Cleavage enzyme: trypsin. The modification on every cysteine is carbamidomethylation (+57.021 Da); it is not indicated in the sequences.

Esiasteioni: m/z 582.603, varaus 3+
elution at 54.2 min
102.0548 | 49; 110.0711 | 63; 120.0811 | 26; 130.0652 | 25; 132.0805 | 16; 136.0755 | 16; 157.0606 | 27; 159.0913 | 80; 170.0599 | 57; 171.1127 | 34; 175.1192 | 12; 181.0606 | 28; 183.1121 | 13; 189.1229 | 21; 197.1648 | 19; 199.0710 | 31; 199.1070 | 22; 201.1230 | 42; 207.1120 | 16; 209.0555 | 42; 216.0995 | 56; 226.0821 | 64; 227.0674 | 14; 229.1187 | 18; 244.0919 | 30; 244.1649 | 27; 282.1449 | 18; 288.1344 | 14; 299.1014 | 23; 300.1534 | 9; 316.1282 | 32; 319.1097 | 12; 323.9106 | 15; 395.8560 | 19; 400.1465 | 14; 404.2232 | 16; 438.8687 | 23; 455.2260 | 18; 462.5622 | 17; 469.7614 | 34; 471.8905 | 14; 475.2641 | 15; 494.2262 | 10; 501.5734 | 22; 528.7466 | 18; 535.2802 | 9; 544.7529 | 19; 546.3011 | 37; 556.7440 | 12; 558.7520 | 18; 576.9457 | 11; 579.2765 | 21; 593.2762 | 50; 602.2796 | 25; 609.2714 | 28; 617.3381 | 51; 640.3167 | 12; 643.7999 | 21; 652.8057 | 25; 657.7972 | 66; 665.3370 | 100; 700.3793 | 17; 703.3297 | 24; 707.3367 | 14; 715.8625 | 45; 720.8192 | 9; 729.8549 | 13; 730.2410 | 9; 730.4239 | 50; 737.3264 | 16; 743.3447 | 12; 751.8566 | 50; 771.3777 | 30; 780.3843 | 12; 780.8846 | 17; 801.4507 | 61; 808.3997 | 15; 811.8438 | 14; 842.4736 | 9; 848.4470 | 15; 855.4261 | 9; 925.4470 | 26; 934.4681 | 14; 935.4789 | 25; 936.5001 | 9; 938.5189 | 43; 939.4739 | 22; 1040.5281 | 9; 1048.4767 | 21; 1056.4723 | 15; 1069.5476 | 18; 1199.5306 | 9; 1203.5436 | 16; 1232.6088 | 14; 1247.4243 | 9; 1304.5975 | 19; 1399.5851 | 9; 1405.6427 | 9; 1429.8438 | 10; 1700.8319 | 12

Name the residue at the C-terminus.
A, that is, alanine.

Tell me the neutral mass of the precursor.
1744.787 Da, found by subtracting 1.00728 from the m/z and multiplying the difference by 3.

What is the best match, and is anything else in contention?
ENPTTFMGHYLHEVA (99%)

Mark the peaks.
| m/z | ion |
|---|---|
| 189.1229 | y2 |
| 455.2260 | y4 |
| 925.4470 | y8 |
| 1056.4723 | y9 |
| 528.7466 | y9++ |
| 1203.5436 | y10 |
| 602.2796 | y10++ |
| 1304.5975 | y11 |
| 652.8057 | y11++ |
| 1405.6427 | y12 |
| 703.3297 | y12++ |
| 751.8566 | y13++ |
| 501.5734 | y13+++ |
| 244.0919 | b2 |
| 171.1127 | y2-H2O |
| 300.1534 | y3-H2O |
| 593.2762 | y10-H2O++ |
| 643.7999 | y11-H2O++ |
| 226.0821 | b2-H2O |
| 227.0674 | b2-NH3 |
| 102.0548 | a1 |
| 216.0995 | a2 |
| 110.0711 | imm H |
| 120.0811 | imm F |
| 136.0755 | imm Y |